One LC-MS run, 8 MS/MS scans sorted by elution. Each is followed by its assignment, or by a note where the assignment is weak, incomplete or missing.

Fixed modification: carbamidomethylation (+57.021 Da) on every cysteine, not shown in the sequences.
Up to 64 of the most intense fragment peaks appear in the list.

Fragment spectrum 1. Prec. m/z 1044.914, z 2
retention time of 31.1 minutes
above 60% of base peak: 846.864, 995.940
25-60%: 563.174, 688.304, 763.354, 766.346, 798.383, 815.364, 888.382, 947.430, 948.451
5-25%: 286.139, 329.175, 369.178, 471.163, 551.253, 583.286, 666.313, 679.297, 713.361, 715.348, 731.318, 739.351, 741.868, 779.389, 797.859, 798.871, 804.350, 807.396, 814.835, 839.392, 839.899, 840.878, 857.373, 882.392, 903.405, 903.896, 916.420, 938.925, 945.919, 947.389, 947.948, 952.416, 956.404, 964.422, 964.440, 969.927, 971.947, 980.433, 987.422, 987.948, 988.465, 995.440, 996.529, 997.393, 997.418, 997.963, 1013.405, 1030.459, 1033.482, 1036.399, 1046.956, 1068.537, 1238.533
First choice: SQT[Phospho]PS[Phospho]PSTLNIDHM[Oxidation]EQK
Certainty: 80%
Competing matches: S[Phospho]QTPS[Phospho]PSTLNIDHM[Oxidation]EQK (5%); SQT[Phospho]PSPS[Phospho]TLNIDHM[Oxidation]EQK (5%)
Assignments for the leading candidate: 286.139 = internal-PST; 551.253 = y4; 666.313 = y11^2; 688.304 = y5; 846.864 = y14^2; 888.382 = y15-H3PO4^2; 916.420 = y7; 952.416 = y16-H3PO4^2; 995.940 = prec-H3PO4^2; 1030.459 = y8; 1036.399 = prec-NH3^2

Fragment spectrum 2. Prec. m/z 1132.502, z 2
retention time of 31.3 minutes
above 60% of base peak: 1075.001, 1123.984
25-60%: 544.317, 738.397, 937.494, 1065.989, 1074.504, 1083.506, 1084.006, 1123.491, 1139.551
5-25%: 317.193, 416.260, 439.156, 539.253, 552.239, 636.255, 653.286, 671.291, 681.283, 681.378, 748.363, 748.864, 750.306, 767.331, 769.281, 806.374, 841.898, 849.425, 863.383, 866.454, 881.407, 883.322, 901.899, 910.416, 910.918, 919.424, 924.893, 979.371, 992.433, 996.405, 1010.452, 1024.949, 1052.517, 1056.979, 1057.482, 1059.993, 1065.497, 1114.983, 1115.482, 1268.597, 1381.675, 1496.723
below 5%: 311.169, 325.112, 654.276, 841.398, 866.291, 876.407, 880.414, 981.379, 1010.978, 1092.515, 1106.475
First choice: QSLSS[Phospho]ADNLESDAQGHQVAAR
Certainty: 90%
Competing matches: QSLS[Phospho]SADNLESDAQGHQVAAR (10%)
Assignments for the leading candidate: 311.169 = b3-H2O; 317.193 = y3; 416.260 = y4; 439.156 = internal-LSS[Phospho]A; 544.317 = y5; 671.291 = b7-H3PO4; 681.378 = y6; 738.397 = y7; 748.363 = y14^2; 748.864 = y14^2 M+1; 769.281 = b7; 841.398 = y16^2; 849.425 = y8-NH3; 866.291 = b8-NH3; 866.454 = y8; 883.322 = b8; 919.424 = y18-H3PO4^2; 924.893 = y17^2; 937.494 = y9; 979.371 = b9-NH3; 996.405 = b9; 1024.949 = y19^2; 1052.517 = y10; 1083.506 = prec-H3PO4^2; 1084.006 = prec-H3PO4^2 M+1; 1123.491 = prec-H2O^2; 1123.984 = prec-NH3^2; 1139.551 = y11; 1268.597 = y12; 1381.675 = y13

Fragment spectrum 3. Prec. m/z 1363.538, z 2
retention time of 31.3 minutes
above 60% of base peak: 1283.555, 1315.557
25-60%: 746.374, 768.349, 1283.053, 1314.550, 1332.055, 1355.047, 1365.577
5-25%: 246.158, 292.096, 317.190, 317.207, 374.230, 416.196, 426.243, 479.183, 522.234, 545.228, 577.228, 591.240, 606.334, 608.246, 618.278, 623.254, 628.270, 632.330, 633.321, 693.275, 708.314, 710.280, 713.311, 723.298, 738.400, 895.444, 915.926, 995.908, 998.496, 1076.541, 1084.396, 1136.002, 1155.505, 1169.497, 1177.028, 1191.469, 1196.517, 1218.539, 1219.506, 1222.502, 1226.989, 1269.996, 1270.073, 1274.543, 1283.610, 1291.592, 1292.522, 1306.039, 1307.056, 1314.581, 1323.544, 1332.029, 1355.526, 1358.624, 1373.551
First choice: GSM[Oxidation]PAYSGNNMDKSDS[Phospho]ELNSEVAAR
Certainty: 80%
Competing matches: GSM[Oxidation]PAYSGNNMDKS[Phospho]DSELNSEVAAR (5%)
Assignments for the leading candidate: 246.158 = y2; 292.096 = b3; 317.190 = y3; 623.254 = b6; 632.330 = y6; 710.280 = b7; 746.374 = y7; 1155.505 = y10; 1169.497 = y21^2; 1314.581 = prec-H3PO4^2; 1355.047 = prec-NH3^2

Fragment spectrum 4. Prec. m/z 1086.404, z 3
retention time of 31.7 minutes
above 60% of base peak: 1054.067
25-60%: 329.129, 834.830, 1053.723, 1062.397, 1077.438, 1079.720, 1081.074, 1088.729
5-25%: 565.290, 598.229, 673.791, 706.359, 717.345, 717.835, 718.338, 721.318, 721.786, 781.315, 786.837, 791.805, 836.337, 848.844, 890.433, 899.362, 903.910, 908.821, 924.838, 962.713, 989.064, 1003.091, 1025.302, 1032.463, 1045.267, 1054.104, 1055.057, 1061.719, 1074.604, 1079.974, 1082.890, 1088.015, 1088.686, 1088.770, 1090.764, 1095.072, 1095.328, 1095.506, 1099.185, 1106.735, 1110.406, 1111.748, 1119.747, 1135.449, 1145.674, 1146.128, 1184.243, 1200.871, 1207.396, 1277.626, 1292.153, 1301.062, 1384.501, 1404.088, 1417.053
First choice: CPAPGDTQHS[Phospho]EEAEPEPS[Phospho]QEAESGSWER
Certainty: 45%
Competing matches: CPAPGDTQHS[Phospho]EEAEPEPSQEAES[Phospho]GSWER (15%); CPAPGDT[Phospho]QHSEEAEPEPS[Phospho]QEAESGSWER (15%); CPAPGDT[Phospho]QHSEEAEPEPSQEAES[Phospho]GSWER (5%)
Assignments for the leading candidate: 329.129 = b3; 598.229 = b6; 721.318 = y6; 721.786 = y12^2; 834.830 = y14^2; 899.362 = y15^2; 1384.501 = b25^2

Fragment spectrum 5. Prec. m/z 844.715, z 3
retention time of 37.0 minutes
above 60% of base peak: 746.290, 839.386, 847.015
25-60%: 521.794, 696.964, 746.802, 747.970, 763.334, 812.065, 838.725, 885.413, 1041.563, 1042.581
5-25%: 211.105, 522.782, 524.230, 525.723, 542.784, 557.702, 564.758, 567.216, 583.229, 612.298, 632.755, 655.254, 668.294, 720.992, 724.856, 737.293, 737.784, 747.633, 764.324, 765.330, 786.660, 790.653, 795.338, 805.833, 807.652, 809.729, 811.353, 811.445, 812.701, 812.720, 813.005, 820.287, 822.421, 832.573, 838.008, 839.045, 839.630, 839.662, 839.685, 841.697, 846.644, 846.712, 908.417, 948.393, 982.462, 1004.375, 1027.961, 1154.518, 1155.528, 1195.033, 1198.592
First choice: HSQPSPEPHS[Phospho]PTEPPAWGSSIVK
Certainty: 60%
Assignments: 737.293 = b13-H2O^2; 737.784 = b13-NH3^2; 746.290 = b13^2; 763.334 = b7; 812.065 = prec-H3PO4^3; 838.725 = prec-H2O^3; 839.045 = prec-NH3^3; 885.413 = y16^2; 1041.563 = y10; 1154.518 = y21^2

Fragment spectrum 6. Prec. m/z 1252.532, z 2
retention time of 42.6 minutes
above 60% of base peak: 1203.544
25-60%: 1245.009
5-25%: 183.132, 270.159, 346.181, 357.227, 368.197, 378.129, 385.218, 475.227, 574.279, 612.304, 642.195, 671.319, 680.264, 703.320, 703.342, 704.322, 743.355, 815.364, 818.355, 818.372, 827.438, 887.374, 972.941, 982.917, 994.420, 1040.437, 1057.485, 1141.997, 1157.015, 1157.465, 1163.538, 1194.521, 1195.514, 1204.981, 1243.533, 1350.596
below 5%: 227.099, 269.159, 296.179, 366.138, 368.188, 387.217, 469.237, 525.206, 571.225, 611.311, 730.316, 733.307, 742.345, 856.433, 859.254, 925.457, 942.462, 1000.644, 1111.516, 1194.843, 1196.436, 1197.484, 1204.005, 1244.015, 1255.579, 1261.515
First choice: KANAPEMLSDGEYIS[Phospho]DVEEGNR
Certainty: 98%
Assignments: 346.181 = y3; 368.197 = b4-NH3; 385.218 = b4; 475.227 = y4; 611.311 = b6; 703.342 = y6; 742.345 = b7; 818.372 = y7; 887.374 = y8-H3PO4; 925.457 = b9-NH3; 942.462 = b9; 1057.485 = b10; 1163.538 = y10-H3PO4; 1203.544 = prec-H3PO4^2; 1243.533 = prec-H2O^2; 1244.015 = prec-NH3^2; 1261.515 = y10

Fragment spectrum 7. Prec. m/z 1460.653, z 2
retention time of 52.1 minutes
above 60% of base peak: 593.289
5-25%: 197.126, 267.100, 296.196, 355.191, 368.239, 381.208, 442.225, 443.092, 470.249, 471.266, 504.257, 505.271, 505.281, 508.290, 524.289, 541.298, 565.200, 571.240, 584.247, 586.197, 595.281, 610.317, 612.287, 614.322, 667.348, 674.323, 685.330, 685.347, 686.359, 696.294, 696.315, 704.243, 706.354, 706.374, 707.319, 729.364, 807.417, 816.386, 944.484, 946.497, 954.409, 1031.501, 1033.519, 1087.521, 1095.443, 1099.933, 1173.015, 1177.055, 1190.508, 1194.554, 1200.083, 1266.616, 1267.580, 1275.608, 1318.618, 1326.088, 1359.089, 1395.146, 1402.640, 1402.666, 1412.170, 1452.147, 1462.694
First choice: VSSPVASGMSS[Phospho]PSGGSTVSFSHTLPDFSK
Certainty: 25%
Competing matches: VSSPVASGMSSPSGGSTVS[Phospho]FSHTLPDFSK (20%); VSSPVASGMSSPSGGS[Phospho]TVSFSHTLPDFSK (15%); VSSPVASGMSSPS[Phospho]GGSTVSFSHTLPDFSK (10%)
Assignments for the leading candidate: 197.126 = internal-PV; 381.208 = y3; 470.249 = b5; 541.298 = b6; 593.289 = y5; 610.317 = b7-H2O; 667.348 = b8-H2O; 685.347 = b8; 706.374 = y6; 807.417 = y7; 816.386 = b9; 944.484 = y8; 1031.501 = y9; 1177.055 = y24-H3PO4^2; 1190.508 = y23^2; 1318.618 = y27-H3PO4^2; 1359.089 = y27-NH3^2; 1452.147 = prec-NH3^2

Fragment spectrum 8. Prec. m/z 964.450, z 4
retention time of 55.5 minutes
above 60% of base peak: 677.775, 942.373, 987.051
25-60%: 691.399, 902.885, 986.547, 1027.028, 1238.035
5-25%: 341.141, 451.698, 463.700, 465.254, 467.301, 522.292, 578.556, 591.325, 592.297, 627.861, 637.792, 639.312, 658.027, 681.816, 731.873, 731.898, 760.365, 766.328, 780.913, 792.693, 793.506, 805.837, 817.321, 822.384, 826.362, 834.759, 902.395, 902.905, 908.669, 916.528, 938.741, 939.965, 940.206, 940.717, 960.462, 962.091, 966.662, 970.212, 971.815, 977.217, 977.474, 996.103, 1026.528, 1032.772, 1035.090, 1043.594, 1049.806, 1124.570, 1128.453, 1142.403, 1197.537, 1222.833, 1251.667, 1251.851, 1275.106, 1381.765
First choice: KPPGTPPPSALPLGAPPPDALPPGPT[Phospho]PEDSPSLET[Phospho]GSR
Certainty: 20%
Competing matches: KPPGTPPPSALPLGAPPPDALPPGPT[Phospho]PEDSPSLETGS[Phospho]R (20%); KPPGTPPPSALPLGAPPPDALPPGPT[Phospho]PEDSPS[Phospho]LETGSR (10%)
Assignments for the leading candidate: 463.700 = y8^2; 522.292 = b11^2; 677.775 = y12^2; 691.399 = b15^2; 939.965 = prec-H3PO4^4; 942.373 = y17^2; 986.547 = b21^2; 987.051 = b21^2 M+1; 1035.090 = b22^2; 1043.594 = b11; 1128.453 = y10; 1381.765 = b15

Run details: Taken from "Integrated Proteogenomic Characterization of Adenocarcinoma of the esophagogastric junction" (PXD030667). The origin of the sample is Homo sapiens. Protein digestion was performed with trypsin. For these measurements the instrument was autoflex.